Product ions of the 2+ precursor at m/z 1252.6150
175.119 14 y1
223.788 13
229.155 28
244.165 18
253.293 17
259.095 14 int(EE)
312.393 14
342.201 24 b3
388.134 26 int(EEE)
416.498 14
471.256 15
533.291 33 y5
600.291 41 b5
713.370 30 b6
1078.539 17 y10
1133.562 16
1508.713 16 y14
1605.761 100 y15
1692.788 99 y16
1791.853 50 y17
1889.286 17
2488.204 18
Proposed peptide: LVEEEIVSPSDLDLVMSDGLGMR
Match probability: 90%
Mods: none
Elemental formula: C106H178N26O39S2
Share of listed intensity explained: 73%
Backbone bonds with an ion: 9 of 22
Protein match: Lambda-crystallin homolog (Cryl1, Q99KP3)
Organism: Mus musculus
Order not shown by the fragments: L1-E3, S10-D13, L14-D18, G19-M22

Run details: The sample was sourced from Mus musculus. The digesting enzyme was trypsin. Spectra from Q Exactive Plus, fragmentation method HCD.